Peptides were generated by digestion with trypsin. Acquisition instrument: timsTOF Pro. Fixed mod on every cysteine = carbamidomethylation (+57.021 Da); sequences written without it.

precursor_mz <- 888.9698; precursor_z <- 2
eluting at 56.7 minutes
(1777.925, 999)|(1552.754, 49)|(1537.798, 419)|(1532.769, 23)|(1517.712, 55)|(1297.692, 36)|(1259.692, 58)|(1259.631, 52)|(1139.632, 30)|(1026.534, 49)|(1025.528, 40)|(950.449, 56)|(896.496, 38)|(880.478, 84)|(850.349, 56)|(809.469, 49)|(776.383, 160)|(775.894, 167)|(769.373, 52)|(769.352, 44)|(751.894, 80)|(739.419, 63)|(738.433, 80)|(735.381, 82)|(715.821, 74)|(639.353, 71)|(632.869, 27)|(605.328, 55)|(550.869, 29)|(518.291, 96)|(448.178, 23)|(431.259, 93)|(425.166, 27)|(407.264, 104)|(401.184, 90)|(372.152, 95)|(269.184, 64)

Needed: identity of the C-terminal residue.
Lysine, symbol K.

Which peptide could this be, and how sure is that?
{"LIYQSFESAVHAGQVK": "confident, 99%"}

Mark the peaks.
431.259 y4, 518.291 b4, 605.328 b5, 639.353 y6, 735.381 b6-NH3, 738.433 y7, 775.894 y14^2, 809.469 y8, 896.496 y9, 950.449 b8-H2O, 1025.528 y10, 1026.534 y10+i, 1259.631 y12, 1532.769 y14-H2O

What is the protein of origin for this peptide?
Plectin b (A0A8C7UZJ9, Oncorhynchus mykiss), residues 1217 to 1232; number of other genes with the same peptide: 16.